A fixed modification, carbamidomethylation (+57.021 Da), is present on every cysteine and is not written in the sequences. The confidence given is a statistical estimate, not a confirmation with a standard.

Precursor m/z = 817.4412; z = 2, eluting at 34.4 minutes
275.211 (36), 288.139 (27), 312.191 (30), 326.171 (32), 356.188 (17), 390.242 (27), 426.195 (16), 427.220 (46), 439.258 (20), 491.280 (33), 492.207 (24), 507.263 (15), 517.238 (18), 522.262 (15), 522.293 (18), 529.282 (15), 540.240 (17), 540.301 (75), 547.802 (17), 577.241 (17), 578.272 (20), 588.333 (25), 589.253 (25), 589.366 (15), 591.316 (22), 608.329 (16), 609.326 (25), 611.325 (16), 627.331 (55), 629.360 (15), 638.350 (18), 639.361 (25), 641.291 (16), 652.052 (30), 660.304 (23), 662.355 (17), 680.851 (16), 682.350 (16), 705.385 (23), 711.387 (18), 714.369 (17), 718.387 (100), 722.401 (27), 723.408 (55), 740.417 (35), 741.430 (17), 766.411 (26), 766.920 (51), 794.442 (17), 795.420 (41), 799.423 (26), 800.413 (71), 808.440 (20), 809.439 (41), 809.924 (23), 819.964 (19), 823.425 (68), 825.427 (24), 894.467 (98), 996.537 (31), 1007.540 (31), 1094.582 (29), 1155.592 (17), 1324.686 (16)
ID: TPIDLSIAGGAFTDKK
ID confidence: firm, 99%
Molecular formula: C73H120N18O24; Precursor mass error: -2.7 ppm; Intensity explained: 51%; Residues whose order the peaks leave open: G10-A11
Peak annotations: y14++ 718.387, y9 894.467, b5 540.301, y8 823.425, b6 627.331, y15++ 766.920, b4 427.220, y2 275.211, b7 740.417, y4 491.280, internal-PID 326.171, b11 996.537, y10 1007.540, b3 312.191, y11 1094.582, b7-H2O 722.401, y3 390.242, y7 766.411, b6-H2O 609.326, internal-PIDL 439.258, p-H2O++ 808.440, b5-H2O 522.293, y5 638.350, y11++ 547.802

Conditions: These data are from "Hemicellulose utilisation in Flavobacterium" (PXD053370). Organism: Flavobacterium sp. F52. Conditions of this sample: strain: DSM2064 (UW101); material: whole cells; medium: minimal A medium with glucose. Proteins were digested with trypsin. Acquired on Orbitrap Fusion.